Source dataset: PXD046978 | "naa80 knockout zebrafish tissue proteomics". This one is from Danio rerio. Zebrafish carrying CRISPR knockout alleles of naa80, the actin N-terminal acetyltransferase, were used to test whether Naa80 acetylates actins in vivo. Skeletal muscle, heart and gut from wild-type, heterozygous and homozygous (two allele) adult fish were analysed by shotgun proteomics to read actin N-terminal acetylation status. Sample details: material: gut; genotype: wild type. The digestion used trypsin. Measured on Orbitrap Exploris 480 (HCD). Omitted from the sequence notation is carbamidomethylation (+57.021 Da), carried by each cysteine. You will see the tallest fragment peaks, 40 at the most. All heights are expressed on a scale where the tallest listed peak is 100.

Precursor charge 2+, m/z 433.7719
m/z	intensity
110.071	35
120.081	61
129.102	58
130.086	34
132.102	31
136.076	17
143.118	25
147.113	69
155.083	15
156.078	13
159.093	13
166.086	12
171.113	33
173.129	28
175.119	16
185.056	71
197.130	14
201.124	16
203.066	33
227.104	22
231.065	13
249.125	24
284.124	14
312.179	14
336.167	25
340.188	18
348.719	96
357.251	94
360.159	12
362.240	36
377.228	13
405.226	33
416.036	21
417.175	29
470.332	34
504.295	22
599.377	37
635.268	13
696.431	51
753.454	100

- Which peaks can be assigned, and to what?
  129.10 = y(1)-H2O+; 130.09 = y(1)-NH3+; 143.12 = a(2)+; 147.11 = y(1)+; 155.08 = internal-GP; 171.11 = b(2)+; 227.10 = internal-PE; 284.12 = internal-GPE; 340.19 = internal-PEL; 348.72 = y(6)++; 357.25 = y(3)+; 377.23 = y(7)++; 470.33 = y(4)+; 599.38 = y(5)+; 696.43 = y(6)+; 753.45 = y(7)+

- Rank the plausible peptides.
  LGPELPLK, probability 99%

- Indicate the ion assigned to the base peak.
  m/z 753.454 is identified as y(7)+, representing the last 7 residues (GPELPLK), charge 1+.

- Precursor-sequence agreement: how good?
  The calculated m/z is 433.7709, so the error is +2.2 ppm.

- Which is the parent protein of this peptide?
  Uncharacterized protein isoform X1 (si:ch211-201h21.5, A0AC58JRL6), residues 73 to 80.

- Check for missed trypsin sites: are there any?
  The peptide contains none.